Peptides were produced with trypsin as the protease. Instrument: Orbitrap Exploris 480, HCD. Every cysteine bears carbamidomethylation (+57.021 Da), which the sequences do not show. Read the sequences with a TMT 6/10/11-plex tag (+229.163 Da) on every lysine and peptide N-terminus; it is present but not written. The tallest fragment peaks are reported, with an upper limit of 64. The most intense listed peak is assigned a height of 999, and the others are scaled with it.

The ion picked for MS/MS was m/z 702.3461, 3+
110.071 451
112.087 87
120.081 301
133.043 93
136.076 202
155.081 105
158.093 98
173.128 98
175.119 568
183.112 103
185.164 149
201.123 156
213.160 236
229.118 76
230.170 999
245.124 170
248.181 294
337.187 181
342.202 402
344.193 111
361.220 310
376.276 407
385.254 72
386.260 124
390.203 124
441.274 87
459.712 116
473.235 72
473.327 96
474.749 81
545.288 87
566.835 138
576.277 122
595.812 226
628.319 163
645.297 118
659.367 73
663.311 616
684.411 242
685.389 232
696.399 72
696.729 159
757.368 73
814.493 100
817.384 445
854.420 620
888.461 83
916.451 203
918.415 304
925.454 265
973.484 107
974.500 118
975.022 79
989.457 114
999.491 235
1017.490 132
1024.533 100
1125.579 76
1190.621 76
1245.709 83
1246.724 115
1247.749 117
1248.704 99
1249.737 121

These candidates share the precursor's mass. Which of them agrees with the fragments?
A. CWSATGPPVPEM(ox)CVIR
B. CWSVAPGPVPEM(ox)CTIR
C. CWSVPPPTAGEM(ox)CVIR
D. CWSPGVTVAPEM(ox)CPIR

Answer: D
b and y ions matched: 5 for A, 4 for B, 4 for C and 12 for D.

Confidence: high, 99%
Fragment matches: 175.119 -> y1; 385.254 -> y3; 545.288 -> y4; 918.415 -> y7; 459.712 -> y7++; 989.457 -> y8; 390.203 -> b1; 576.277 -> b2; 663.311 -> b3; 817.384 -> b5; 916.451 -> b6; 1017.490 -> b7; 158.093 -> y1-NH3; 628.319 -> y5-CH4SO; 757.368 -> y6-CH4SO; 854.420 -> y7-CH4SO; 925.454 -> y8-CH4SO; 645.297 -> b3-H2O; 999.491 -> b7-H2O; 888.461 -> a6; 112.087 -> imm(R-NH3); 133.043 -> imm(C(cam)); 230.170 -> cleaved tag